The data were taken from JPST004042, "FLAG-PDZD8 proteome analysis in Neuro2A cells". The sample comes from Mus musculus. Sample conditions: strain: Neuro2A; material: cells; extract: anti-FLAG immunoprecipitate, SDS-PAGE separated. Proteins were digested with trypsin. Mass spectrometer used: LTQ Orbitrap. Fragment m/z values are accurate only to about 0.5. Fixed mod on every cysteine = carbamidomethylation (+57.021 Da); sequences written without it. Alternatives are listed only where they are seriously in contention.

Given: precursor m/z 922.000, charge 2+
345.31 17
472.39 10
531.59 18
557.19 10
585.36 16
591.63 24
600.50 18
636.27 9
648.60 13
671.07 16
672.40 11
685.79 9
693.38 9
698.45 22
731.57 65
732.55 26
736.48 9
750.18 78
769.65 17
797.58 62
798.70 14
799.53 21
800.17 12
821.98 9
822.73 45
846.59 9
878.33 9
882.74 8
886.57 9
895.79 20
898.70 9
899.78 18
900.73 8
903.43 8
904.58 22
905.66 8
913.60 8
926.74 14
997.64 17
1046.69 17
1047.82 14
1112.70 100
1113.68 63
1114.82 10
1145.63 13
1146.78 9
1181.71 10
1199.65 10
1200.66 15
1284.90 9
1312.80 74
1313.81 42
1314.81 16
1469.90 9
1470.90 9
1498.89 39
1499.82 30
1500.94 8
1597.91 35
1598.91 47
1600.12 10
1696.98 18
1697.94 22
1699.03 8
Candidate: AERDILVEADSLWVVK (0.99)
Mods: none; Explained intensity: 70%; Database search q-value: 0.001; Residues whose order the peaks leave open: R3-D4
Fragment ions: 345.31: y3; 531.59: y4; 731.57: y6; 846.59: y7; 1046.69: y9; 1145.63: y10; 821.98: y14^2+; 886.57: y15^2+; 472.39: b4; 585.36: b5; 698.45: b6; 797.58: b7; 926.74: b8; 997.64: b9; 1112.70: b10; 1199.65: b11; 600.50: b11^2+; 1312.80: b12; 1498.89: b13; 750.18: b13^2+; 1597.91: b14; 799.53: b14^2+; 1696.98: b15; 1469.90: y13-NH3; 1181.71: b11-H2O; 769.65: a7; 732.55: y6 isotope; 798.70: b7 isotope; 1047.82: y9 isotope; 1113.68: b10 isotope; 1146.78: y10 isotope; 1313.81: b12 isotope; 1470.90: y13-NH3 isotope; 1499.82: b13 isotope; 1697.94: b15 isotope